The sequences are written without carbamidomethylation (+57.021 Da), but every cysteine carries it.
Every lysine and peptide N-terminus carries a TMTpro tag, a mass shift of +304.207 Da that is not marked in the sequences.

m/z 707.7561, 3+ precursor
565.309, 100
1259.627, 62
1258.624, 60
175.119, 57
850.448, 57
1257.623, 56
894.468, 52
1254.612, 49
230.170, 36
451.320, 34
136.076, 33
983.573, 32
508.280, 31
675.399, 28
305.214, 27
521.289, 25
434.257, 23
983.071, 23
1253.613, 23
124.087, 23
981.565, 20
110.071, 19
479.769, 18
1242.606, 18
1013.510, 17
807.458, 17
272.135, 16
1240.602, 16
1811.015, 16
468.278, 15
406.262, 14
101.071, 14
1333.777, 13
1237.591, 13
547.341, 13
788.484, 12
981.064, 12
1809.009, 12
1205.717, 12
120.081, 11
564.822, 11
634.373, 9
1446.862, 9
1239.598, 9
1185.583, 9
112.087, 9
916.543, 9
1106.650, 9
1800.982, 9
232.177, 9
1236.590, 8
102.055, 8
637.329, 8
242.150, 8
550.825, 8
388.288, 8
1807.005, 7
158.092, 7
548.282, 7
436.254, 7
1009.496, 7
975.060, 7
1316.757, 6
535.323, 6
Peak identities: y(1)+ = 175.119, y(6)+ = 1106.650, y(7)+ = 1205.717, y(8)+ = 1333.777, y(9)+ = 1446.862, b(1)+ = 434.257, b(2)+ = 547.341, b(3)+ = 675.399, b(4)+ = 788.484, b(5)+ = 916.543, y(1)-NH3+ = 158.092, y(8)-NH3+ = 1316.757, a(1)+ = 406.262, imm(Q) = 101.071, imm(E) = 102.055, imm(R-NH3) = 112.087, tag ion = 305.214
Suggested sequence: ELQIQVQEELKR
Match probability: 99%
Other contenders: none
Bond coverage: 7 of 11
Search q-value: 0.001
Protein's organism: Mus musculus
Order not shown by the fragments: Q7-K11

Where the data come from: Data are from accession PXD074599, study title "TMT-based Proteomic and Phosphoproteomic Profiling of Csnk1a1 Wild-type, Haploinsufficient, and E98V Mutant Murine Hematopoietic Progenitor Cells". In terms of species, the sample is from Mus musculus. Recorded for this sample: material: hematopoietic progenitor cells; extract: total proteome; mixed genotypes: Csnk1a1 wild type, heterozygous floxed, haploinsufficient, E98V mutant; fraction: 28. The sample was digested using trypsin. Note that the data were acquired on Orbitrap Exploris 480 with HCD fragmentation.